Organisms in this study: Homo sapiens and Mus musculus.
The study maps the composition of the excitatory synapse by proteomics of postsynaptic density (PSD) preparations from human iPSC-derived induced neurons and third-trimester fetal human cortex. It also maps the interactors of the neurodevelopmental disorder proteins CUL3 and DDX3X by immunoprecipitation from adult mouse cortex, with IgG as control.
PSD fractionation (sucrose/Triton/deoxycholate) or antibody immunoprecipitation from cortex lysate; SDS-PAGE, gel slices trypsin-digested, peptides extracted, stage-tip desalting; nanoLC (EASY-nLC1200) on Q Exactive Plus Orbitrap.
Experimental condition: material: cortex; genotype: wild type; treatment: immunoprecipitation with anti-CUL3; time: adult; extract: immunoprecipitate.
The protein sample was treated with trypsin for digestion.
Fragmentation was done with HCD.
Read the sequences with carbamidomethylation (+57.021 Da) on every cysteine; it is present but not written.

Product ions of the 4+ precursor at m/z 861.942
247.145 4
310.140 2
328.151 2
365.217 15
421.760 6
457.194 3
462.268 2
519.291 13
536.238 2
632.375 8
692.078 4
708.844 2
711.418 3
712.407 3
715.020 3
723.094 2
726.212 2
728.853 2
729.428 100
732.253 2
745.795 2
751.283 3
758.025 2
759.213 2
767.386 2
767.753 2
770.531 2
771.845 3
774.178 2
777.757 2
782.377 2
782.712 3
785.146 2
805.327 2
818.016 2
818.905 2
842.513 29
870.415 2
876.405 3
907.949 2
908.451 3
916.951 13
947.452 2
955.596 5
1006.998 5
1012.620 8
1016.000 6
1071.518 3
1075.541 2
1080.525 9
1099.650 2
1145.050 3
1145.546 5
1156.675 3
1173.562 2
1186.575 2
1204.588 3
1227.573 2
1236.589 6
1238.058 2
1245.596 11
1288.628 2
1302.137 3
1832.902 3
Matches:
1) FVSDSPKDAKEPLSTTEPTEEGSGILPLGSVTR [0.99]
Mods: none | Formula: C149H242N38O55 | Theoretical neutral mass: 3443.7308 Da | Share of listed intensity explained: 84% | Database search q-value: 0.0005 | From protein: Myosin phosphatase Rho-interacting protein (Mprip, Q5SWZ5) | Position in protein: 1064-1096 | Organism: Mus musculus | Measured neutral mass: 3443.739 Da
Explained peaks: 462.268 = y4; 519.291 = y5; 632.375 = y6; 729.428 = y7; 365.217 = y7²⁺; 842.513 = y8; 421.760 = y8²⁺; 955.596 = y9; 1012.620 = y10; 1099.650 = y11; 1156.675 = y12; 247.145 = b2; 536.238 = b5; 876.405 = b8; 947.452 = b9; 1075.541 = b10; 1204.588 = b11; 1832.902 = b17; 916.951 = b17²⁺; 1016.000 = b19²⁺; 1080.525 = b20²⁺; 1145.050 = b21²⁺; 1173.562 = b22²⁺; 782.712 = b22³⁺; 1245.596 = b24²⁺; 1302.137 = b25²⁺; 711.418 = y7-H2O; 712.407 = y7-NH3; 1186.575 = b11-H2O; 907.949 = b17-H2O²⁺; 1006.998 = b19-H2O²⁺; 1071.518 = b20-H2O²⁺; 1236.589 = b24-H2O²⁺; 310.140 = int. TEP-H2O; 328.151 = int. TEP; 457.194 = int. EPTE; 908.451 = b17-H2O²⁺+i; 1145.546 = b21²⁺+i